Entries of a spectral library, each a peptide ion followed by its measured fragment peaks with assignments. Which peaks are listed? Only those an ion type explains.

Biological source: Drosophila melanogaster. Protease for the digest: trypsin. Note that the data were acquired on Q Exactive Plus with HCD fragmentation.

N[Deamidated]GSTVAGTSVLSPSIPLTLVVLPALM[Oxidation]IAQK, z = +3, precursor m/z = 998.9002
211.144 64 int. IP
215.140 34 int. LT
294.181 364 int. PLT-H2O
312.192 143 int. PLT
425.276 99 int. IPLT
442.193 70 b5-H2O
444.256 52 y8^2+
460.206 43 b5
513.231 37 b6-H2O
524.345 104 int. PLTLV
531.242 57 b6
542.300 34 int. PALM[Oxidation]I
588.258 31 b7
591.352 41 y11-NH3^2+
606.328 34 y5
613.338 40 int. PALM[Oxidation]IA
623.414 89 int. PLTLVV
671.299 78 b8-H2O
689.310 38 b8
758.329 47 b9-H2O
776.344 33 b9
823.503 254 y8-CH4SO
857.399 107 b10-H2O
875.409 51 b10
887.502 999 y8
936.587 59 y9-CH4SO
970.482 72 b11-H2O
988.496 123 b11
1000.586 260 y9
1035.655 90 y10-CH4SO
1057.517 130 b12-H2O
1075.527 165 b12
1099.656 304 y10
1134.721 42 y11-CH4SO
1198.724 167 y11
1241.595 44 b14-H2O
1311.810 40 y12
1354.686 171 b15-H2O
1372.697 257 b15
1412.862 30 y13
1622.992 71 y15
Est. probability: 98%